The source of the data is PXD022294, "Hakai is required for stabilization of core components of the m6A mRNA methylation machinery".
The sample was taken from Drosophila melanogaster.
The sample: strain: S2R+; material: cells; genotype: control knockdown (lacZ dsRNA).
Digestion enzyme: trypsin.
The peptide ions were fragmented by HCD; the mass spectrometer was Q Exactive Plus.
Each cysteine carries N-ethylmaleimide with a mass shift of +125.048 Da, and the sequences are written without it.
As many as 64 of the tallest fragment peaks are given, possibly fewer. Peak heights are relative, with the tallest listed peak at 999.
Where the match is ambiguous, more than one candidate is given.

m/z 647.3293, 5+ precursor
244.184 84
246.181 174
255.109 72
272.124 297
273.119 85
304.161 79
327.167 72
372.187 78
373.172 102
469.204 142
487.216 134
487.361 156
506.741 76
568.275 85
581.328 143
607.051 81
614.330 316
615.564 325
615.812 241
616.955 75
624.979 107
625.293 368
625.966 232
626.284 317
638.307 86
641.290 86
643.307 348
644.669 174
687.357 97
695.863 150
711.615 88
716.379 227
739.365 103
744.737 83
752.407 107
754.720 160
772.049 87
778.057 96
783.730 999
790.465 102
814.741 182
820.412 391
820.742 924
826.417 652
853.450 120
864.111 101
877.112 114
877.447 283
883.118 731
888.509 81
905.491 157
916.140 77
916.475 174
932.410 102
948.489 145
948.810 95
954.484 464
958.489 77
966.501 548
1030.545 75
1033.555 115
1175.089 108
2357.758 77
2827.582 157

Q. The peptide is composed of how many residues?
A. 30 residues long.

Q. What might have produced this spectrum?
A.
1. NTGVDVGLQSDSKPETTLNDKQDSTDLKVK	0.99

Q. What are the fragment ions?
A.
y(4) 2+	244.18
y(2)	246.18
b(3)-H2O	255.11
internal GVD	272.12
b(3)	273.12
b(4)	372.19
internal TGVD	373.17
b(5)-H2O	469.20
b(5)	487.22
y(4)	487.36
b(6)-H2O	568.28
y(10) 2+	581.33
b(7)-H2O	625.29
b(7)-NH3	626.28
b(7)	643.31
y(17) 3+	644.67
y(12) 2+	695.86
y(19) 3+	716.38
b(8)-NH3	739.37
y(13) 2+	752.41
y(20) 3+	754.72
y(21) 3+	783.73
y(7)	790.47
y(22) 3+	826.42
y(15) 2+	853.45
y(23) 3+	864.11
y(24) 3+	883.12
y(8)	905.49
y(25) 3+	916.14
y(25) 3+ isotope	916.48
y(26) 3+	954.48
y(17) 2+	966.50
y(18) 2+	1030.55
y(9)	1033.56
y(21) 2+	1175.09

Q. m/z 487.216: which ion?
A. You are looking at b(5) at m/z 487.216, which corresponds to the first 5 residues (NTGVD), charge 1+.

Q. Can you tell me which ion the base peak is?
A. The peak at m/z 783.730 is assigned to y(21) 3+, which represents the last 21 residues (SDSKPETTLNDKQDSTDLKVK), charge 3+.

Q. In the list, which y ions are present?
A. y2, y4, y7, y8, y9, y10, y12, y13, y15, y17, y18, y19, y20, y21, y22, y23, y24, y25 and y26.